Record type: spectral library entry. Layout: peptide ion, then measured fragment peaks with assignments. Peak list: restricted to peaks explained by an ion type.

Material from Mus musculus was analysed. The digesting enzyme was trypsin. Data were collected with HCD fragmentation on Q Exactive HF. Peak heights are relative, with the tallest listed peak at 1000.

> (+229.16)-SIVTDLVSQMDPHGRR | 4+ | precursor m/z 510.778
<pre>
m/z=175.119, I=453 y1
m/z=201.124, I=144 int VT
m/z=216.098, I=286 int SQ
m/z=217.082, I=94 int TD
m/z=229.119, I=42 int DL
m/z=230.170, I=318 intact tag
m/z=235.119, I=208 int PH
m/z=254.641, I=104 y4-NH3++
m/z=263.153, I=152 y4++
m/z=289.207, I=104 a1
m/z=311.680, I=714 y5++
m/z=317.202, I=443 b1
m/z=371.215, I=125 y3-NH3
m/z=388.242, I=131 y3
m/z=402.291, I=293 a2
m/z=412.276, I=45 b2-H2O
m/z=430.286, I=850 b2
m/z=448.242, I=108 int PHGR
m/z=501.360, I=47 a3
m/z=508.275, I=44 y4-NH3
m/z=529.355, I=268 b3
m/z=542.260, I=102 y9++
m/z=605.326, I=293 y5-NH3
m/z=612.392, I=143 b4-H2O
m/z=622.352, I=254 y5
m/z=630.402, I=45 b4
m/z=727.419, I=120 b5-H2O
m/z=745.429, I=1000 b5
m/z=858.514, I=117 b6
</pre>
Match confidence: secure

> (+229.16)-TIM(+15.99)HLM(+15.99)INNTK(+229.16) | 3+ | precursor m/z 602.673
<pre>
m/z=230.170, I=1000 intact tag
m/z=331.217, I=132 b1
m/z=364.702, I=152 b4++
m/z=376.275, I=381 y1
m/z=416.306, I=139 a2
m/z=421.243, I=45 b5++
m/z=444.301, I=344 b2
m/z=477.323, I=168 y2
m/z=527.339, I=547 b3-CH4SO
m/z=574.339, I=34 y3-NH3
m/z=591.338, I=345 b3
m/z=591.366, I=171 y3
m/z=664.398, I=188 b4-CH4SO
m/z=688.383, I=84 y4-NH3
m/z=700.401, I=48 a4
m/z=705.409, I=211 y4
m/z=728.396, I=143 b4
m/z=777.482, I=41 b5-CH4SO
m/z=818.493, I=124 y5
m/z=901.530, I=111 y6-CH4SO
</pre>
Match confidence: secure

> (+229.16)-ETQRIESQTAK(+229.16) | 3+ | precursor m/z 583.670
<pre>
m/z=230.170, I=1000 intact tag
m/z=359.213, I=150 b1
m/z=376.275, I=315 y1
m/z=447.312, I=226 y2
m/z=460.260, I=49 b2
m/z=548.361, I=205 y3
m/z=588.318, I=48 b3
m/z=727.394, I=226 b4-NH3
m/z=763.451, I=149 y5
m/z=840.477, I=147 b5-NH3
m/z=892.491, I=85 y6
</pre>
Match confidence: secure